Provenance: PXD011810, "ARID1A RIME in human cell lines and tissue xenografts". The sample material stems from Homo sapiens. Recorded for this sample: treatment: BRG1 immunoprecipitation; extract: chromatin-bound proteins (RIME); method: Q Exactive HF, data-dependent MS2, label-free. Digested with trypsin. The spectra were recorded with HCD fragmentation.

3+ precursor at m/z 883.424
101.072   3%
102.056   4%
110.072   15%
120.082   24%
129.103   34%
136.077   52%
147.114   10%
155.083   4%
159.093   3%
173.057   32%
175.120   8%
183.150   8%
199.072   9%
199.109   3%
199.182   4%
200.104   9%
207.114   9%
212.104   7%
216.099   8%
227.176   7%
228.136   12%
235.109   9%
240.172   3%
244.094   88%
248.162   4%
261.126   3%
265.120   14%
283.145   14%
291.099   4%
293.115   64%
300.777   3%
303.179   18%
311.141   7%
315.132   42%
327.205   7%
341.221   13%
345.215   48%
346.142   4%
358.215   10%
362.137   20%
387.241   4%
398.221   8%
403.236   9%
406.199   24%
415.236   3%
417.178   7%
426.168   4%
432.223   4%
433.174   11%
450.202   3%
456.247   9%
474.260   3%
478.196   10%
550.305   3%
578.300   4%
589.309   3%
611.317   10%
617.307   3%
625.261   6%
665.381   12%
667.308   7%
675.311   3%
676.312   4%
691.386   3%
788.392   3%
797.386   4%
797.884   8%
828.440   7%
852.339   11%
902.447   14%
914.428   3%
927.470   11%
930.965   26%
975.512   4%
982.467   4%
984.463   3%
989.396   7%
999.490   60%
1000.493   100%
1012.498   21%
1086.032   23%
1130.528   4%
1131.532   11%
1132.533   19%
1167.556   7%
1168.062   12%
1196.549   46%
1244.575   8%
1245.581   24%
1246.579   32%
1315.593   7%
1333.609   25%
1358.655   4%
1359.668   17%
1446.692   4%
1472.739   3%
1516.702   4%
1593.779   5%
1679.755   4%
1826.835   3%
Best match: DGAAYFYGPIFIHPEETEHEPTK (0.99)
Chemical formula: C123H170N28O38
Intensity explained: 51%
Bond coverage: 16 of 22
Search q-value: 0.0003
Protein's organism: Homo sapiens
Precursor neutral mass: 2647.250 Da
Order not shown by the fragments: D1-G2, P9-I10, P14-E18
Fragment annotation: 147.114 (y1); 248.162 (y2); 345.215 (y3); 474.260 (y4); 611.317 (y5); 1196.549 (y10); 1333.609 (y11); 667.308 (y11(2+)); 1446.692 (y12); 797.386 (y13(2+)); 902.447 (y15(2+)); 930.965 (y16(2+)); 1012.498 (y17(2+)); 1086.032 (y18(2+)); 1167.556 (y19(2+)); 173.057 (b2); 244.094 (b3); 315.132 (b4); 478.196 (b5); 625.261 (b6); 129.103 (y1-H2O); 327.205 (y3-H2O); 456.247 (y4-H2O); 1315.593 (y11-H2O); 216.099 (a3); 450.202 (a5); 155.083 (int(GP)); 199.109 (int(PT)); 200.104 (int(GAA)); 207.114 (int(AY-CO)); 235.109 (int(AY)); 283.145 (int(YF-CO)); 311.141 (int(YF)); 358.215 (int(PIF)); 398.221 (int(FIH)); 415.236 (int(GPIF)); 102.056 (immonium E); 110.072 (immonium H); 120.082 (immonium F); 136.077 (immonium Y); 1168.062 (y19(2+) isotope)